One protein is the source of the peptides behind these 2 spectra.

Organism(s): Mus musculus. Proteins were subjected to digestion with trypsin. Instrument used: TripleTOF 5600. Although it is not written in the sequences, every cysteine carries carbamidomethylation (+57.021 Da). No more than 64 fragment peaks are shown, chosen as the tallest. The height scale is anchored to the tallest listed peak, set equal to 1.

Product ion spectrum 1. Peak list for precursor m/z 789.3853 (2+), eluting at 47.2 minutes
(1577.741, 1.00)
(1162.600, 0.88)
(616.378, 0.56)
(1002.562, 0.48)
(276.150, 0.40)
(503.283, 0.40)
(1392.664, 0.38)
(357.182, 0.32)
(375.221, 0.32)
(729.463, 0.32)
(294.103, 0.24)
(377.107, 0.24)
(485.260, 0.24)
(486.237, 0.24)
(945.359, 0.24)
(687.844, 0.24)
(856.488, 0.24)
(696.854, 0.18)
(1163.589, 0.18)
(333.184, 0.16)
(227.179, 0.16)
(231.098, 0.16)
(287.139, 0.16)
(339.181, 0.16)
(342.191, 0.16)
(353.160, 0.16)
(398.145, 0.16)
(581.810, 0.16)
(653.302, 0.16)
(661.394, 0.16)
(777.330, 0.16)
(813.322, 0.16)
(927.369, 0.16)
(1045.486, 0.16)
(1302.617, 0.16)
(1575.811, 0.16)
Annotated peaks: 375.221 is y3, 503.283 is y4, 616.378 is y5, 729.463 is y6, 1002.562 is y8, 1162.600 is y9, 581.810 is y9^2, 1392.664 is y11, 696.854 is y11^2, 287.139 is b3, 1302.617 is b11, 687.844 is y11-H2O^2, 945.359 is b8-NH3, 231.098 is internal-TE, 357.182 is internal-QVE
Top hit: ANTECSWIIQVEK 99%

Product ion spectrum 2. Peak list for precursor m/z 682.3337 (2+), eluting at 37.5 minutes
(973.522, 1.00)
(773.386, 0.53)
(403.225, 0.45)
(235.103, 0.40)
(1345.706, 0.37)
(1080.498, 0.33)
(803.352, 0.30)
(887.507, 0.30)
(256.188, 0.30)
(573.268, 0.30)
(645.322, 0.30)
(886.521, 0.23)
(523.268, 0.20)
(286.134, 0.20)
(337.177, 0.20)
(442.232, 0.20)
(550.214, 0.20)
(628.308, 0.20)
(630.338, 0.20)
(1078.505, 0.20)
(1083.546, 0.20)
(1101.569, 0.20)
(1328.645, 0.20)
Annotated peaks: 403.225 is y3, 645.322 is y5, 773.386 is y6, 973.522 is y8, 1101.569 is y9, 628.308 is y5-NH3, 1083.546 is y9-H2O, 573.268 is b5-H2O, 235.103 is a2
Top hit: DFQSLQQNVER 99%

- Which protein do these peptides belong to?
  Cubilin (Cubn, Q9JLB4).